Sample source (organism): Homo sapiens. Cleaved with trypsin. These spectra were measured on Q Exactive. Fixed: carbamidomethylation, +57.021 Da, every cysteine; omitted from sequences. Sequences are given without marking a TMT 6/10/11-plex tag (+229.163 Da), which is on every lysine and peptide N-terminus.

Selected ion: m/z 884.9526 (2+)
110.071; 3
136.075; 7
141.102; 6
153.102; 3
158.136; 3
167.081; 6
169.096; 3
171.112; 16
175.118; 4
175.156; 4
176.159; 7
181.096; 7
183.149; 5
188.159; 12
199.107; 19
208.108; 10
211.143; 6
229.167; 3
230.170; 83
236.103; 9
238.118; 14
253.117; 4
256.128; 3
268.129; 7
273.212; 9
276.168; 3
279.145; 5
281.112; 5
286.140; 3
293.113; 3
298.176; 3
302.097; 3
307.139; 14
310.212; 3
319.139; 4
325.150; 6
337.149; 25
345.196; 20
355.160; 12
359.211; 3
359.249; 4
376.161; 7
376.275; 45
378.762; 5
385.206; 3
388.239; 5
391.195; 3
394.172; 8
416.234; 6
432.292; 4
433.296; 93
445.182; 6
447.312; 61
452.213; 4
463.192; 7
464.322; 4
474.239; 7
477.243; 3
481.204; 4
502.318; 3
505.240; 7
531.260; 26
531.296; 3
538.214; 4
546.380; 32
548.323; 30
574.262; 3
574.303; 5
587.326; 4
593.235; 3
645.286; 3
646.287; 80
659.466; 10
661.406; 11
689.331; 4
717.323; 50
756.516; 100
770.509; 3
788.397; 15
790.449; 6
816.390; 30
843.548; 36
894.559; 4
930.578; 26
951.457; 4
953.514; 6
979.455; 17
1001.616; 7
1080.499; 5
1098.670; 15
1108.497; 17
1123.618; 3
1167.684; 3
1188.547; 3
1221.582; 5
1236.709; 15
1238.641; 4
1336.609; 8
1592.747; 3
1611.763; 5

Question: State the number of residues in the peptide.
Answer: 12 residues long.

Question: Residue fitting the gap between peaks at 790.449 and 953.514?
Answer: Observed difference: 163.065. Matching residue: tyrosine (Y). Residue mass: 163.063.

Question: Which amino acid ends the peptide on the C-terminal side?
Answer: Residue: lysine (K).

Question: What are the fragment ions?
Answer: y1+ +K = 376.275, y2+ +G = 433.296, y3+ +D = 548.323, y4+ +L = 661.406, y5+ +E = 790.449, y6+ +Y = 953.514, y8+ +AV = 1123.618, y9+ +D = 1238.641, b1+ +D = 345.196, b2+ +A = 416.234, b3+ +D = 531.260, b4+ +D = 646.287, b5+ +A = 717.323, b6+ +V = 816.390, b7+ +Y = 979.455, b8+ +E = 1108.497, b9+ +L = 1221.582, b10+ +D = 1336.609, y1-NH3+ = 359.249, y3-NH3+ = 531.296, a2+ = 388.239, a5+ = 689.331, a6+ = 788.397, a7+ = 951.457, a8+ = 1080.499, internal DAV = 286.140, internal ADD = 302.097, immonium Y = 136.075, tag ion = 230.170

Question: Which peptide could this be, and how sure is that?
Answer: DADDAVYELDGK (prob. 99%)

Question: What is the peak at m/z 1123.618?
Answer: The m/z 1123.618 peak is y8+, meaning the last 8 residues (AVYELDGK), charge 1+.

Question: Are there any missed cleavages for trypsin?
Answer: It has none.